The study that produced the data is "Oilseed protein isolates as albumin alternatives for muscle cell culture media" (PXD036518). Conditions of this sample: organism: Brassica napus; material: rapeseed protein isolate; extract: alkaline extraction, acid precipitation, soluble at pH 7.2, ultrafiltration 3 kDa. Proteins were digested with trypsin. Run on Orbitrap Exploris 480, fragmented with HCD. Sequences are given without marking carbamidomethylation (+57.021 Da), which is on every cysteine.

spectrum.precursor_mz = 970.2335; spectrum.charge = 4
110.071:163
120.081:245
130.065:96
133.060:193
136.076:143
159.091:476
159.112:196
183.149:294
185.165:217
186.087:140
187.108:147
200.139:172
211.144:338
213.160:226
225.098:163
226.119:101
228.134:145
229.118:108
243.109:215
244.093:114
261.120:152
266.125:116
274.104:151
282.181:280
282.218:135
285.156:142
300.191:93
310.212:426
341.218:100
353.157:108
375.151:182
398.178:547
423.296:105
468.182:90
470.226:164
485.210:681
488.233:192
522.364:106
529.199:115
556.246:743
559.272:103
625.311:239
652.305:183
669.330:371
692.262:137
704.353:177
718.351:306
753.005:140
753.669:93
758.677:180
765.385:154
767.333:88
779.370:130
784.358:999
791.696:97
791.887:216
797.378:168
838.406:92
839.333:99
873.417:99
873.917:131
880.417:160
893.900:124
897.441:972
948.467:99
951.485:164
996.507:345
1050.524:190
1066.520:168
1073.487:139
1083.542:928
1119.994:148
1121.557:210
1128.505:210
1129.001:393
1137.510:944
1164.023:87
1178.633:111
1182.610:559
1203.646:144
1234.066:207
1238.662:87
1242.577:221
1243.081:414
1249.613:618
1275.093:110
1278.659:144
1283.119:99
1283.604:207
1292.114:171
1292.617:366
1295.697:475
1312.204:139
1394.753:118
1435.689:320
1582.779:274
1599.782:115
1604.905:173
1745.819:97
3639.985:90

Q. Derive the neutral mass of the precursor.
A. From (m/z − 1.00728) × 4 we get 3876.905 Da.

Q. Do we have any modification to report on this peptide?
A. No, none to report.

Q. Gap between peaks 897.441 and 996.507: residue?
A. Gap 99.066: valine (V), residue mass 99.068.

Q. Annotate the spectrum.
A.
- y1, 133.060
- y2, 261.120
- y3, 398.178
- y4, 485.210
- y4^2+, 243.109
- y5, 556.246
- y6, 669.330
- y7, 784.358
- y8, 897.441
- y9, 996.507
- y10, 1083.542
- y11, 1182.610
- y12, 1295.697
- y13, 1394.753
- y15, 1604.905
- b3, 274.104
- b4, 375.151
- b5, 488.233
- b6, 559.272
- b8, 797.378
- b11, 1050.524
- b12, 1121.557
- b13, 1249.613
- b13^2+, 625.311
- b14, 1435.689
- b14^2+, 718.351
- b15, 1582.779
- b15^2+, 791.887
- b16, 1745.819
- b16^2+, 873.417
- b20^2+, 1073.487
- b21^2+, 1137.510
- b23^2+, 1242.577
- b24^2+, 1292.114
- y2-NH3, 244.093
- y4-NH3, 468.182
- y6-NH3, 652.305
- y7-NH3, 767.333
- y8-NH3, 880.417
- y10-NH3, 1066.520
- y12-NH3, 1278.659
- b5-H2O, 470.226
- b8-H2O, 779.370
- b21-H2O^2+, 1128.505
- b21-NH3^2+, 1129.001
- b23-NH3^2+, 1234.066
- b24-H2O^2+, 1283.119
- b24-NH3^2+, 1283.604
- int(VS-CO), 159.112
- int(PL-CO), 183.149
- int(LV-CO), 185.165
- int(VS), 187.108
- int(PL), 211.144
- int(LV), 213.160
- int(SH), 225.098
- int(QP), 226.119
- int(GVA), 228.134
- int(LD), 229.118
- int(HQ), 266.125
- int(IVS-H2O), 282.181
- int(IVS), 300.191
- int(PLV), 310.212
- int(SHQ), 353.157
- int(PLVI), 423.296
- int(PLVIV), 522.364
- H immonium, 110.071
- F immonium, 120.081
- Y immonium, 136.076
- W immonium, 159.091
- b16^2+ M+1, 873.917
- b23^2+ M+1, 1243.081
- b24^2+ M+1, 1292.617

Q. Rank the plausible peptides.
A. TGDTIATHPGVAQWFYNDGNQPLVIVSVLDLASHQN
Confidence: 99%

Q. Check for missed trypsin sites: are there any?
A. None were missed.

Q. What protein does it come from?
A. Cruciferin BnC1 (BnC1, P33523, Brassica napus), residues 174 to 209 (shared; other genes: 8).

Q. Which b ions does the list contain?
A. b3, b4, b5, b6, b8, b11, b12, b13, b14, b15, b16, b20, b21, b23 and b24.